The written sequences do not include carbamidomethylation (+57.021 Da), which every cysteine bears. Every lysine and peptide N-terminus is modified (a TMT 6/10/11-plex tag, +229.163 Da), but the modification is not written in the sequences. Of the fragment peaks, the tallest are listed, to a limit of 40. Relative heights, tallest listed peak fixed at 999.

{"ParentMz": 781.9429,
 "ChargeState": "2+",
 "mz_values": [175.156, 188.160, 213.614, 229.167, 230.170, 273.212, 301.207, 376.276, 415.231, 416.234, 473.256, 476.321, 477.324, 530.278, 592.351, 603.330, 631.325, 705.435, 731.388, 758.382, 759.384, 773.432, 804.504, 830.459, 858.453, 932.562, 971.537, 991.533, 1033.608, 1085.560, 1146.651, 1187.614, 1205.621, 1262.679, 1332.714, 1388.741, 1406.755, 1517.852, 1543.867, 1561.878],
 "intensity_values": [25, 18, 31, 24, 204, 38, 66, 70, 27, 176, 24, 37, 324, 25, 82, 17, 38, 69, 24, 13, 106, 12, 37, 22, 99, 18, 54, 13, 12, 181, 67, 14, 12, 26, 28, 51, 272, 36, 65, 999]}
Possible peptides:
  ADGGTQVIDTK | 99%
Modifications: only the fixed ones | Molecular formula: C61[13C]8H117N15[15N]2O23 | Monoisotopic mass: 1561.8717 Da | Mass error: -0.3 ppm | Explained intensity: 45% | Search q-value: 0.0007 | From protein: Dihydrolipoyl dehydrogenase, mitochondrial (DLD, P09622) | Location: 167-177 | Organism: Homo sapiens
Peaks accounted for:
mz,ion
230.170,whole tag
273.212,a1
301.207,b1
376.276,y1
416.234,b2
473.256,b3
477.324,y2
530.278,b4
592.351,y3
603.330,a5
631.325,b5
705.435,y4
731.388,a6
759.384,b6
773.432,precursor-17^2
804.504,y5
830.459,a7
858.453,b7
932.562,y6
971.537,b8
1033.608,y7
1187.614,b10
1262.679,y10

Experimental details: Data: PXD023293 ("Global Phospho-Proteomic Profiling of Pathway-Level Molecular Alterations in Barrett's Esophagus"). The sample originates from Homo sapiens. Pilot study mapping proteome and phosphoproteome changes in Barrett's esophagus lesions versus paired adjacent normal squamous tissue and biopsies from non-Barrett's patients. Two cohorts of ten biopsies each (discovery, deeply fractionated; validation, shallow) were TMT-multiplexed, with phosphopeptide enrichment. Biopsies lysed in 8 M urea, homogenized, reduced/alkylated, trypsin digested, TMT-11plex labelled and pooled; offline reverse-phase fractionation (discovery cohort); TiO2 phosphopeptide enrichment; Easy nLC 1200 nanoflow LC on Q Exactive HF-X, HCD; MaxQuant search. Sample conditions: material: esophageal biopsy; multiplexed: Barrett's esophagus, paired adjacent normal and non-Barrett's control biopsies. Proteins were subjected to digestion with trypsin. The spectra were recorded on Q Exactive HF-X. Peaks come from MaxQuant's processed lists, in which most multiply charged fragments are given as 1+.